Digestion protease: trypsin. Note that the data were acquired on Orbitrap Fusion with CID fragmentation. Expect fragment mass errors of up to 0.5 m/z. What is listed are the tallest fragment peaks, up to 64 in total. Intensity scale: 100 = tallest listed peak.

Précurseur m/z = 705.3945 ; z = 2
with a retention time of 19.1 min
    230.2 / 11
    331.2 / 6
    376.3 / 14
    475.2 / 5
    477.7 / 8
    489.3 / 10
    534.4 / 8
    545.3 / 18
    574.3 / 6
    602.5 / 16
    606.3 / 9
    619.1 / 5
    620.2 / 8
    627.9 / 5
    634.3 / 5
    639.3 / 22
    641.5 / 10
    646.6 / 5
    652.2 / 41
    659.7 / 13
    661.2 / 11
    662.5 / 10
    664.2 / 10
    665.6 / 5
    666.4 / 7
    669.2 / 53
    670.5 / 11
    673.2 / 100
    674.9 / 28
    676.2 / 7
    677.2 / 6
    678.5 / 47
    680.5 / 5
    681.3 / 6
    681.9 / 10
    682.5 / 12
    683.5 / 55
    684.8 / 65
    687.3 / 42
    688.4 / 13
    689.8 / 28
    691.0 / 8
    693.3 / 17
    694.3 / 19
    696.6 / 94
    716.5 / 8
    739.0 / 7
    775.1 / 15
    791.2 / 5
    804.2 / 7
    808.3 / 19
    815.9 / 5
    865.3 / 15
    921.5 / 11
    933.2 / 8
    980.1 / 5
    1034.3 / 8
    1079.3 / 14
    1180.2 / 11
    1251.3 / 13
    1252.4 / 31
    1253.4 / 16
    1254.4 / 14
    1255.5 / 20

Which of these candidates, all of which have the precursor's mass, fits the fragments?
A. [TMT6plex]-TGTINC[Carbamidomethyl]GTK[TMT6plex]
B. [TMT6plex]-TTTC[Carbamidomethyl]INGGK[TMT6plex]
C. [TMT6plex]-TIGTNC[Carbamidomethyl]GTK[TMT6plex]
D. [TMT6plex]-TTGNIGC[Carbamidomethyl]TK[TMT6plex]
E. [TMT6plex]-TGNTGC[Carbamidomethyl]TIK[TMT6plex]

Answer: A, [TMT6plex]-TGTINC[Carbamidomethyl]GTK[TMT6plex]. Ion types: b and y; matched: 13 for A, 6 for B, 11 for C, 10 for D and 6 for E.

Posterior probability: 0.99
Labelled peaks: b1 at 331.2, y1 at 376.3, b3 at 489.3, y3 at 534.4, a4 at 574.3, b4 at 602.5, y4-H2O at 676.2, y4 at 694.3, parent-H2O²⁺ at 696.6, b5 at 716.5, y5-NH3 at 791.2, y5 at 808.3, y6 at 921.5, b8 at 1034.3, y8 at 1079.3